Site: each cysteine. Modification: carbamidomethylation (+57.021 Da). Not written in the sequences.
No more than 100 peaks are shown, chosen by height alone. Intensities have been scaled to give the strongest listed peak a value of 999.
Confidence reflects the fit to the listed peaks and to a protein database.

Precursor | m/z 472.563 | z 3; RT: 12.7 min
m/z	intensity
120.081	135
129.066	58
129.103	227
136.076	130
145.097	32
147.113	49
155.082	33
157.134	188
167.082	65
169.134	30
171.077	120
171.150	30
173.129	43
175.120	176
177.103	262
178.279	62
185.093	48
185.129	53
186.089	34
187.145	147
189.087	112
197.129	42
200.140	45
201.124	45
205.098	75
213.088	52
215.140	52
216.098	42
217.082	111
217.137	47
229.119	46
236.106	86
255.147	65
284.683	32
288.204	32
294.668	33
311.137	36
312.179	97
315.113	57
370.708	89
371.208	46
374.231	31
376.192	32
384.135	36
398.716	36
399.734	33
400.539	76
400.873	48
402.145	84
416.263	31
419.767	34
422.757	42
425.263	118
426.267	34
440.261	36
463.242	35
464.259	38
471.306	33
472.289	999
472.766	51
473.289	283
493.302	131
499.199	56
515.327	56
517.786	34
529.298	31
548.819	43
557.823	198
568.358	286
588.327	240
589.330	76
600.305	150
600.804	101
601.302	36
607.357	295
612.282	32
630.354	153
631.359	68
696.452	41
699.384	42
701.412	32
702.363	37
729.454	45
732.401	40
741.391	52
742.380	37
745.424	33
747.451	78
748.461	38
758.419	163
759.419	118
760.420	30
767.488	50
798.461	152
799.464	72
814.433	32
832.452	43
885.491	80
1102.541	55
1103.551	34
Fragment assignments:
175.12: y1
312.18: y2
425.26: y3
588.33: y4
294.67: y4(2+)
701.41: y5
798.46: y6
399.73: y6(2+)
885.49: y7
1102.54: y9
600.31: y10(2+)
400.54: y10(3+)
217.08: b2
612.28: b11-H2O(2+)
189.09: a2
315.11: int(PGC)
402.15: int(PGCS)
499.20: int(PGCSP)
136.08: immonium Y
400.87: y10(3+) M+1
426.27: y3 M+1
589.33: y4 M+1
600.80: y10(2+) M+1
601.30: y10(2+) M+2
799.46: y6 M+1
1103.55: y9 M+1
Putative peptide: TDPGCSPIYIHR
Assignment confidence: almost certain
Close rivals: -
Modifications: only the fixed ones
Formula: C61H94N18O19S
Theoretical neutral mass: 1414.6663 Da
Explained intensity: 26%
Cleavages seen: 9 of 11
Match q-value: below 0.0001
Source protein: Beta/gamma crystallin domain-containing protein 3 (Crybg3, Q80W49)
Location: 430-441
Species: Mus musculus
Measured neutral mass: 1414.667 Da
Order not shown by the fragments: T1-D2, G4-C5
Likely co-fragmented peptide: GFVEFAAKPPARK, charge 3, m/z 473.27; its peaks: y1 147.11, b2 205.10, y4 471.31, y5 568.36, y6 696.45, y7 767.49

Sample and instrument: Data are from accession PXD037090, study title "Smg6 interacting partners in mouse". Taxon: Mus musculus. Sample details: material: chromatoid body from testis; genotype: Smg6 germ-cell conditional knockout (Ngn3-Cre); extract: DDX4 immunoprecipitation (chromatoid body isolation). The peptides result from digestion with trypsin. The instrument in this experiment was LTQ Orbitrap Elite; ions were fragmented by HCD.